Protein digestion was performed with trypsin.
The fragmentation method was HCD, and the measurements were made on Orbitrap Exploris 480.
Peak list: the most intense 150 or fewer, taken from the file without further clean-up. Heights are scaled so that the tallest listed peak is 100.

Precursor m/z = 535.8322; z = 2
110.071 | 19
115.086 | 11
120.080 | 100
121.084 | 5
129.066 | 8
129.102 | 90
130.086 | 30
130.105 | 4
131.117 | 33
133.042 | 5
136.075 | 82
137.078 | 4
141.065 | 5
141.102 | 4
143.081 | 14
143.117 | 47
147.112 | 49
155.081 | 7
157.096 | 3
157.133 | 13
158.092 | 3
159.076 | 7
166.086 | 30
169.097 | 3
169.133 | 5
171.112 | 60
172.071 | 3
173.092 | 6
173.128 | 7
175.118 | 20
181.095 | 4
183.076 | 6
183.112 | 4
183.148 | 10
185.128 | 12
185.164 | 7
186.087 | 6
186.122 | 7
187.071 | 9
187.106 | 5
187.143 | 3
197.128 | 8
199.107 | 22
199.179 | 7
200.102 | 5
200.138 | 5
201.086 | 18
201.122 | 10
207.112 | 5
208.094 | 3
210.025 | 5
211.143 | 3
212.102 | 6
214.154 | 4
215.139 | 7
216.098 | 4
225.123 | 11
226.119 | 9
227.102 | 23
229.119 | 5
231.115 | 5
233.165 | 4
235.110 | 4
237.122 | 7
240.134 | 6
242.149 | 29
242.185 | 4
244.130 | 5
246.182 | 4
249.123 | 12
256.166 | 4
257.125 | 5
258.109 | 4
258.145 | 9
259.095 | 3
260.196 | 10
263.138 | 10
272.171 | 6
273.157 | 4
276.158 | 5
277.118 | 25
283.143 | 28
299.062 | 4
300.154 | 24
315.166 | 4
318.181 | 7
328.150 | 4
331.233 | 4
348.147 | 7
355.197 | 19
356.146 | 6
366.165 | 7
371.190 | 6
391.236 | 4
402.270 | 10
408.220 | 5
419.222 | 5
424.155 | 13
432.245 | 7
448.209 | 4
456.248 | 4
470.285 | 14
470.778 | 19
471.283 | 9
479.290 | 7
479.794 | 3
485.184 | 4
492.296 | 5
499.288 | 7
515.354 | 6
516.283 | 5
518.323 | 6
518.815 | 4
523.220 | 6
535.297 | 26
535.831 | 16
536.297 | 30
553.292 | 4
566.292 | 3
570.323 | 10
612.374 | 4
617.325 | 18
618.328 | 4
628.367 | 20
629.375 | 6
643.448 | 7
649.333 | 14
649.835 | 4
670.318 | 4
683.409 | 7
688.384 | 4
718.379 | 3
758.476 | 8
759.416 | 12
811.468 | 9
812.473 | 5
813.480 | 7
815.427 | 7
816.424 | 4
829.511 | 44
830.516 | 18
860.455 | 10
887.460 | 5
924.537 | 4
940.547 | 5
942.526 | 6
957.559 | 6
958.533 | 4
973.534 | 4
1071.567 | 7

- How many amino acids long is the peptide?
  10 residues in total.

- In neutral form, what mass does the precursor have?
  The neutral mass is 1069.650 Da, from (m/z − 1.00728) × 2.

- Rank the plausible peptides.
  1. LQADKIAALK (confidence 99%)

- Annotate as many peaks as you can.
  y1-H2O = 129.102, y1-NH3 = 130.086, y1-H2O isotope = 130.105, y1 = 147.112, a2 = 214.154, b2-NH3 = 225.123, b2 = 242.149, y2-H2O = 242.185, y2 = 260.196, y3 = 331.233, y4 = 402.270, y9-H2O++ = 470.285, y9-NH3++ = 470.778, y9-NH3++ isotope = 471.283, y9++ = 479.290, y9++ isotope = 479.794, y5 = 515.354, p++ = 535.831, y6 = 643.448, y7 = 758.476, b8 = 811.468, b8 isotope = 812.473, y8 = 829.511, y8 isotope = 830.516, y9-NH3 = 940.547

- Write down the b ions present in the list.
  b2 and b8.

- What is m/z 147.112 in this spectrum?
  The identity of the m/z 147.112 peak is y1: the last residue (K), charge 1+.